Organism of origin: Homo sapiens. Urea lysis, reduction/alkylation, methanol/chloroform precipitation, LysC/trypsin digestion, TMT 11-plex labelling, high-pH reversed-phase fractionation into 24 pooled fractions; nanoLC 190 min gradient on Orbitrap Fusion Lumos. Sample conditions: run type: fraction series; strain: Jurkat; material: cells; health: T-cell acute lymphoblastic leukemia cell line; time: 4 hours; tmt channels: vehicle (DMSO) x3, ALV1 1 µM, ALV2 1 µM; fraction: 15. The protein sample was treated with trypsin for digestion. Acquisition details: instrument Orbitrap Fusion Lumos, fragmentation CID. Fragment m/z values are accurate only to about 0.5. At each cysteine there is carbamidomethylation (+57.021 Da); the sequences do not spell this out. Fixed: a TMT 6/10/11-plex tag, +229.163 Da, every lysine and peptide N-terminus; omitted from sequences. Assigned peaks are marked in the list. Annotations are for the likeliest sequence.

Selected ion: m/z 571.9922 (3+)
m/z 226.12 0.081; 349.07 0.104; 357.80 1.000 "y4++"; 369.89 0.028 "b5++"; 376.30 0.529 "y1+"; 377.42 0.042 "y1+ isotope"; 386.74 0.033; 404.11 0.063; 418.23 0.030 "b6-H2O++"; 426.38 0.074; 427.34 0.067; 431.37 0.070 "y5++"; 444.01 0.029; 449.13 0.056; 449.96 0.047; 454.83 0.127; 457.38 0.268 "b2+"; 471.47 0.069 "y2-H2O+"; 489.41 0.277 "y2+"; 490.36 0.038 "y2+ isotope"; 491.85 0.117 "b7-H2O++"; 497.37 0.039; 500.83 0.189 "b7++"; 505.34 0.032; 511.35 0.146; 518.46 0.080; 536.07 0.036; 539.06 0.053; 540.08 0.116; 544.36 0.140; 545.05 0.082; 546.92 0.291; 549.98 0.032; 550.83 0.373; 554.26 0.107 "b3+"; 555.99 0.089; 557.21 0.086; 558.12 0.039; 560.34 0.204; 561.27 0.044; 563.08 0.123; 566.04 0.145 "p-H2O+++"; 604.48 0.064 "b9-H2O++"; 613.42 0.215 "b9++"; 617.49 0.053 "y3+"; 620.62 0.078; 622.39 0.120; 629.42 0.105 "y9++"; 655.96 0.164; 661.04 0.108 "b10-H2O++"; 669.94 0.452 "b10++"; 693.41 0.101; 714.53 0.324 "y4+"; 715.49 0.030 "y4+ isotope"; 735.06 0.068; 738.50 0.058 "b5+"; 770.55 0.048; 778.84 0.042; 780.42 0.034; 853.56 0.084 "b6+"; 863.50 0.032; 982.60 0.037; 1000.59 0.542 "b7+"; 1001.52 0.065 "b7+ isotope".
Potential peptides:
1) NIPPSDM[Oxidation]PQIK (near certain, 99%)
Modified residues: oxidation on M7; Chemical formula: C70[13C]8H130N16[15N]2O22S; Calculated monoisotopic mass: 1712.9537 Da; Precursor mass error: +0.6 ppm; Share of listed intensity explained: 60%; Bond coverage: 8 of 10; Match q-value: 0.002; Protein: Unconventional myosin-Ig (MYO1G, B0I1T2); Protein positions: 803-813; Species: Homo sapiens; Measured neutral mass: 1712.955 Da; Stretches of unproven order: N1-I2, P4-S5